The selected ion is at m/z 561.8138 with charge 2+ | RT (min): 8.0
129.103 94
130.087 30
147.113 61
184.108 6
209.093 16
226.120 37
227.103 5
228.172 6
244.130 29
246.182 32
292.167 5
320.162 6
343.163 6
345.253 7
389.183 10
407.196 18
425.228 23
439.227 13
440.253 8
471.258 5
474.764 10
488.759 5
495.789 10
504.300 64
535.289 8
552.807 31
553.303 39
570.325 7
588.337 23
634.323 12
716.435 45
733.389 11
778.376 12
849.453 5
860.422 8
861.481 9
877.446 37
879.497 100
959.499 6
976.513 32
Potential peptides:
* DKYKNEVVK (near certain)
Theoretical neutral mass: 1121.6081 Da
Precursor error: +4.4 ppm
Protein match: Large ribosomal subunit protein uL5 (rplE, A0A1M6G908)
Measured neutral mass: 1121.613 Da
Peaks accounted for: 129.103 (y1-H2O) | 130.087 (y1-NH3) | 147.113 (y1) | 226.120 (b2-H2O) | 227.103 (b2-NH3) | 228.172 (y2-H2O) | 244.130 (b2) | 246.182 (y2) | 292.167 (internal KY) | 343.163 (internal NEV) | 345.253 (y3) | 389.183 (b3-H2O) | 407.196 (b3) | 439.227 (b7 2+) | 440.253 (y7 2+) | 471.258 (internal KNEV) | 488.759 (b8 2+) | 495.789 (y8-NH3 2+) | 504.300 (y8 2+) | 535.289 (b4) | 552.807 (precursor-H2O 2+) | 553.303 (precursor-NH3 2+) | 570.325 (y5-H2O) | 588.337 (y5) | 716.435 (y6) | 778.376 (b6) | 849.453 (a7) | 860.422 (b7-NH3) | 861.481 (y7-H2O) | 877.446 (b7) | 879.497 (y7) | 976.513 (b8)

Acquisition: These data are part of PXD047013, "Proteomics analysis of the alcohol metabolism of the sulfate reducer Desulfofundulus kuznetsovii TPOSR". The sample comes from Desulfofundulus sp. TPOSR. Sample conditions: strain: TPOSR (DSM 110707); genome: GCF_011393055.1; material: cells; treatment: lactate (20 mM) as electron donor; time: mid-exponential phase. Protease: trypsin. Note that the data were acquired on Orbitrap Exploris 480 with HCD fragmentation.